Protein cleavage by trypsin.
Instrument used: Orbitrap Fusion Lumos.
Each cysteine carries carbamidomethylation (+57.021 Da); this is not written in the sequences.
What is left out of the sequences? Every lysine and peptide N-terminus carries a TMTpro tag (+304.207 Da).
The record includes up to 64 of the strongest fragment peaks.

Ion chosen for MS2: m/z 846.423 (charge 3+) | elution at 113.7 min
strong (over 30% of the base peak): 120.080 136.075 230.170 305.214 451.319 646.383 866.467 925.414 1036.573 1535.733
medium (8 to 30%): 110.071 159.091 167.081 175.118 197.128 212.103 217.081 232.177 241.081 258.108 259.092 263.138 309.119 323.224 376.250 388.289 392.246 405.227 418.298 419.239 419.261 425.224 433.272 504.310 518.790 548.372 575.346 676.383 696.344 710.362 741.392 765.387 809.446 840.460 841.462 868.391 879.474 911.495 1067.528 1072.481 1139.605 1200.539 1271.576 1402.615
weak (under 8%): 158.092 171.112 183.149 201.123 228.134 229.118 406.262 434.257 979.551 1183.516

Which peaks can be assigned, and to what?
ion	m/z
y_2	263.138
y_3	419.239
y_5	696.344
y_7	868.391
y_8	925.414
y_9	1072.481
y_10	1200.539
y_11	1271.576
y_12	1402.615
b_1	433.272
b_2	504.310
b_3	575.346
b_4	646.383
b_5	809.446
b_6	866.467
b_7	979.551
b_8	1036.573
y_10-17	1183.516
int(GL)	171.112
int(GLG)	228.134
Imm-F	120.080
Imm-Y	136.075
tag ion	305.214

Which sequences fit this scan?
1. QAAAYGLGVMAQFGGDNYRPF, secure, 99%

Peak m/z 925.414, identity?
That peak, m/z 925.414, is y_8: the last 8 residues (GGDNYRPF), charge 1+.